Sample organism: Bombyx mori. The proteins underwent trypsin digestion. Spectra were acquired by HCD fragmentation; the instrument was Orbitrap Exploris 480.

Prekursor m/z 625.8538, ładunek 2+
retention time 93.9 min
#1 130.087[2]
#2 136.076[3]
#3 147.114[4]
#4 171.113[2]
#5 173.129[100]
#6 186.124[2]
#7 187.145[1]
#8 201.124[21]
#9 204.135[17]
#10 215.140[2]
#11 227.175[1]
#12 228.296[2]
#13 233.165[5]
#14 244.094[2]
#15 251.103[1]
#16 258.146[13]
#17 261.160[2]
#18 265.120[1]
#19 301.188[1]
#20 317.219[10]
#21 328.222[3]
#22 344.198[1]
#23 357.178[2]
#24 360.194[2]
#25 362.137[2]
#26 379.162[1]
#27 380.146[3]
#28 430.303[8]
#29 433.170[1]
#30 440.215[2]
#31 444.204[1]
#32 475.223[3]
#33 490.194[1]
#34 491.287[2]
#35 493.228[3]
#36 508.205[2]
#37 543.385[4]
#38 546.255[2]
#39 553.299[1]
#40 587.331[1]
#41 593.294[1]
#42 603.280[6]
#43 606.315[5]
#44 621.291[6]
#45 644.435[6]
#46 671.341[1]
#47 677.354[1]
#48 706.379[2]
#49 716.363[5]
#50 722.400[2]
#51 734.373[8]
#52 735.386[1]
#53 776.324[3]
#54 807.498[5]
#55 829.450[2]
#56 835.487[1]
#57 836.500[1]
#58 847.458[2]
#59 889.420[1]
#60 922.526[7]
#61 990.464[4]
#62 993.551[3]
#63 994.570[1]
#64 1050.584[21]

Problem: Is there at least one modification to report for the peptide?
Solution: No, none.

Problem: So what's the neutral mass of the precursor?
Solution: Computed: 1249.693 Da. Method: (m/z − 1.00728) × 2.

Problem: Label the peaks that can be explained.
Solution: {"y1-NH3": 130.087, "Y immonium": 136.076, "y1": 147.114, "int(LG)": 171.113, "a2": 173.129, "y2-H2O": 186.124, "int(TL-CO)": 187.145, "b2": 201.124, "y2": 204.135, "int(TL)": 215.140, "int(LL)": 227.175, "int(GAD)": 244.094, "b3": 258.146, "int(YT)": 265.120, "y3": 317.219, "int(TLL)": 328.222, "int(LGAD)": 357.178, "int(DYT-H2O)": 362.137, "int(DYT)": 380.146, "y4": 430.303, "b5": 444.204, "int(YTLL)": 491.287, "int(DYTL)": 493.228, "y5": 543.385, "y6": 644.435, "y7": 807.498, "y8": 922.526, "y10": 1050.584}

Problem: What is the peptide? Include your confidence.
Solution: SLGADYTLLIGK (0.99)

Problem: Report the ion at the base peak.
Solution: At m/z 173.129: a2, corresponding to the first 2 residues (SL), charge 1+, minus CO.

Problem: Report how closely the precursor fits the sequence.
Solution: The computed m/z is 625.8532; the error is therefore +1.0 ppm.